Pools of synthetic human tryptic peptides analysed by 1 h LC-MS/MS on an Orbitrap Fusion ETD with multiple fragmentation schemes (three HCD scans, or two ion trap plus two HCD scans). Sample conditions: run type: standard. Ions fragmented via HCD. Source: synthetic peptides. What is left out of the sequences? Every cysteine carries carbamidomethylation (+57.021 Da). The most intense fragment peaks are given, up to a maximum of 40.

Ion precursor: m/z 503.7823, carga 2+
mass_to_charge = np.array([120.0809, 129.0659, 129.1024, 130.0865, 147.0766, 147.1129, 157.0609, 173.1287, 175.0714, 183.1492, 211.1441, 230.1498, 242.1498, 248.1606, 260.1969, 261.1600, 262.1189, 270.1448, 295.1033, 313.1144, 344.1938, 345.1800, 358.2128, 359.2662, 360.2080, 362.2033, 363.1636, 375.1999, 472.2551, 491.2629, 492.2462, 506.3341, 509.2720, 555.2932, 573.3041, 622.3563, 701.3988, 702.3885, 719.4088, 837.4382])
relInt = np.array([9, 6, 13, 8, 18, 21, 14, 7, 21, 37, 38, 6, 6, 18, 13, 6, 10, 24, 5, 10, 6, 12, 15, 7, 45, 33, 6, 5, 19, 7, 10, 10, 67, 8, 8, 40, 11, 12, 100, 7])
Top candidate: SSLPLFNTK (almost certain)
Modifications: none
Mass error: +0.5 ppm
Precursor neutral mass: 1005.550 Da
Order not shown by the fragments: none
Identified fragments: y1 147.1129, y2 248.1606, y3 362.2033, y4 509.2720, y5 622.3563, y6 719.4088, y6^2 360.2080, b2 175.0714, y1-18 129.1024, y1-17 130.0865, y2-18 230.1498, y3-18 344.1938, y3-17 345.1800, y4-18 491.2629, y4-17 492.2462, y6-18 701.3988, y6-17 702.3885, b2-18 157.0609, b3-18 270.1448, a2 147.0766, internal LP-28 183.1492, internal LP 211.1441, internal LF 261.1600, internal FN 262.1189, internal PLF 358.2128, internal FNT 363.1636, internal LFN 375.1999, internal PLFN 472.2551, internal PLFNT 573.3041, imm. F 120.0809